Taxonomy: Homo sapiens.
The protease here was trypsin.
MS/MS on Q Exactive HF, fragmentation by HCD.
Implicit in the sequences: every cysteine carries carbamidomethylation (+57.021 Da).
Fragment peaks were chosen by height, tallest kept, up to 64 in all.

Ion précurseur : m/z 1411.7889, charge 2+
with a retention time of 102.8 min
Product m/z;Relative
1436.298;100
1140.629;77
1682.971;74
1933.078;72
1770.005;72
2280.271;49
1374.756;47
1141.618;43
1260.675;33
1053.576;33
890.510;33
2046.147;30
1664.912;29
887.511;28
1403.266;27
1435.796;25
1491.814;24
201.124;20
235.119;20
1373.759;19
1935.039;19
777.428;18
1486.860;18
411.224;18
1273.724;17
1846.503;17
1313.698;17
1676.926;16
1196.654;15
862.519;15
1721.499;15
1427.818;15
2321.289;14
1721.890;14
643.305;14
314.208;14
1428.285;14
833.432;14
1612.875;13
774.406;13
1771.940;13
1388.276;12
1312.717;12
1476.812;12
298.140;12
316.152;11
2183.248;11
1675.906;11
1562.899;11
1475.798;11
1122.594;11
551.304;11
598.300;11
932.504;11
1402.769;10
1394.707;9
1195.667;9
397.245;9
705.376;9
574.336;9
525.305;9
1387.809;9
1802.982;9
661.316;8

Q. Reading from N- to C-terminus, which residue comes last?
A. The residue is arginine (R).

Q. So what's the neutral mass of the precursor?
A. Neutral mass: 2821.563 Da; formula: (m/z − 1.00728) × 2.

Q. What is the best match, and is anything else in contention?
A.
1. SILTQPHLYSPVLISQLVQMASQLR (confident)

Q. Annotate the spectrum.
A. y(5) (574.34), y(6) +M (705.38), y(7) +Q (833.43), y(8) +V (932.50), y(11) +SQL (1260.68), y(12) +I (1373.76), y(13) +L (1486.86), y(15) +PV (1682.97), y(16) +S (1770.01), y(17) +Y (1933.08), y(18) +L (2046.15), y(20) +PH (2280.27), y(20)^2 (1140.63), b(2) +SI (201.12), b(3) +L (314.21), b(7) (777.43), b(8) +L (890.51), b(9) +Y (1053.58), b(14) (1562.90), y(21)-H2O^2 (1195.67), b(4)-H2O (397.25), b(5)-H2O (525.31), b(10)-H2O (1122.59), a(8) (862.52), prec-H2O^2 (1402.77), prec-NH3^2 (1403.27), internal PH (235.12), internal PHLYS (598.30)

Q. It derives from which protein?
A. Protein transport protein Sec16A (SEC16A, O15027), residues 1832 to 1856.

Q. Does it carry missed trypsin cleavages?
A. Missed cleavages: none.

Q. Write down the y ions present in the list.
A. y5, y6, y7, y8, y11, y12, y13, y15, y16, y17, y18 and y20.